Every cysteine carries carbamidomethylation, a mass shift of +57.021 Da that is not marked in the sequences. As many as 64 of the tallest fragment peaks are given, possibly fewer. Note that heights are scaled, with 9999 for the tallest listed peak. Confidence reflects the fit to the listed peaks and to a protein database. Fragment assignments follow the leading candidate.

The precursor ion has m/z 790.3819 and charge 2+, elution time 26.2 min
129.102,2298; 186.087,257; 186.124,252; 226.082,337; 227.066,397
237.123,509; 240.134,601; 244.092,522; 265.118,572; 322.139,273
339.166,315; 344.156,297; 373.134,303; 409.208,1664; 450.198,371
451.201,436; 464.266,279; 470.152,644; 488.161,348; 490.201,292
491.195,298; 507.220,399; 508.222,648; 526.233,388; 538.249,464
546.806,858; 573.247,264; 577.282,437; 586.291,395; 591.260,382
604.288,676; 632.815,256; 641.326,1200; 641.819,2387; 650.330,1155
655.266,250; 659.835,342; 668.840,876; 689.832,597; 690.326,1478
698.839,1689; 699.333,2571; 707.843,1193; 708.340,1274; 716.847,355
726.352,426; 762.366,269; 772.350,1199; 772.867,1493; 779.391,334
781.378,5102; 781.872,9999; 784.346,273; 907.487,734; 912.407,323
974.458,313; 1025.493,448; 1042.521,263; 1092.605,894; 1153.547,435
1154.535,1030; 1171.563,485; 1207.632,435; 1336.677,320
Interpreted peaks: 409.208 (y3 +KDF), 538.249 (y4 +E), 779.391 (y6 +QL), 907.487 (y7 +K), 1092.605 (y9 +GK), 546.806 (y9++), 1207.632 (y10 +D), 1336.677 (y11 +E), 668.840 (y11++), 726.352 (y12++ +D), 244.092 (b2 +QD), 373.134 (b3 +E), 488.161 (b4 +D), 1042.521 (b9), 1171.563 (b10 +E), 650.330 (b11++ +K), 707.843 (b12++ +D), 762.366 (y6-NH3), 659.835 (y11-H2O++), 226.082 (b2-H2O), 227.066 (b2-NH3), 470.152 (b4-H2O), 655.266 (b6-H2O), 784.346 (b7-NH3), 912.407 (b8-NH3), 1025.493 (b9-NH3), 1153.547 (b10-H2O), 1154.535 (b10-NH3), 577.282 (b10-H2O++), 641.326 (b11-H2O++), 641.819 (b11-NH3++), 698.839 (b12-H2O++), 699.333 (b12-NH3++), 781.378 (parent-H2O++), 781.872 (parent-NH3++), 186.124 (int. GK), 708.340 (b12++ isotope)
Sequences that fit:
#1 QDEDGKKQLEKDF	99%
Modifications: none | Elemental formula: C67H106N18O26 | Theoretical neutral mass: 1578.7526 Da | Backbone bonds with an ion: 10 of 12 | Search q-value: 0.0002 | Protein's organism: Homo sapiens

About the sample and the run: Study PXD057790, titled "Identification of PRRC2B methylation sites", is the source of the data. The sample derives from Homo sapiens. The digesting enzyme was chymotrypsin. Setup: Q Exactive, HCD.